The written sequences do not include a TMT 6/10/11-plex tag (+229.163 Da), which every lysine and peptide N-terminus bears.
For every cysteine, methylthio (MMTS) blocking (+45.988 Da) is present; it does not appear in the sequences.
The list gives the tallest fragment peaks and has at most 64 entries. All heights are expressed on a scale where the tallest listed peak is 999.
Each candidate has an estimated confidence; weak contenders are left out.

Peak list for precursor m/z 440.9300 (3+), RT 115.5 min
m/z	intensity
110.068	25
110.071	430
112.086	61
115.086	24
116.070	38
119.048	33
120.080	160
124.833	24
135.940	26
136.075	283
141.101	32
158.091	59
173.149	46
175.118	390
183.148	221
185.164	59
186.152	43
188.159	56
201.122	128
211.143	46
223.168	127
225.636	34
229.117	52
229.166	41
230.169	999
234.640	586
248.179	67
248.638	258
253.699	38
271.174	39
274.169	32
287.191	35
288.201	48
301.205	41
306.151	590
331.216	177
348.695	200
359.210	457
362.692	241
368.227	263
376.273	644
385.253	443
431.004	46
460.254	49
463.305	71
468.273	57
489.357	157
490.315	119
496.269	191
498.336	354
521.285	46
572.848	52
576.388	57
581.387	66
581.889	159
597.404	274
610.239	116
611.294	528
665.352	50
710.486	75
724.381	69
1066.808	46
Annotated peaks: y1 +R (175.118) | y2 +I (288.201) | y3 +P (385.253) | y4 +L (498.336) | y5 +V (597.404) | y6 +L (710.486) | b1 +E (359.210) | b2 +H (496.269) | b2++ (248.638) | b3 +D (611.294) | b3++ (306.151) | b4 +L (724.381) | b4++ (362.692) | y1-NH3 (158.091) | y2-NH3 (271.174) | y3-NH3 (368.227) | a1 (331.216) | a2 (468.273) | int(LP-CO) (183.148) | int(DL-CO) (201.122) | int(LP) (211.143) | int(DL) (229.117) | H immonium (110.071) | R-NH3 immonium (112.086) | tag ion (230.169)
Proposed peptides:
- EHDLVLPIR: very strong
Modifications: only the fixed ones | Formula: C57[13C]4H102N15[15N]O16 | Share of listed intensity explained: 63% | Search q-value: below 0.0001 | From protein: Fatty acid synthase (Fasn, P12785)

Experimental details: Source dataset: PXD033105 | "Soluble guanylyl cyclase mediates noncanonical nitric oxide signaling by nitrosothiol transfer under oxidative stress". Organisms in this study: Mus musculus and Rattus norvegicus. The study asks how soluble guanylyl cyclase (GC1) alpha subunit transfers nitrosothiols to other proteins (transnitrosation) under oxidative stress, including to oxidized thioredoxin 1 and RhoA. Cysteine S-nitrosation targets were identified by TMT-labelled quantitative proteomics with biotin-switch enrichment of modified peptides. The peptides come from proteins digested with trypsin. Spectrometer: Q Exactive HF.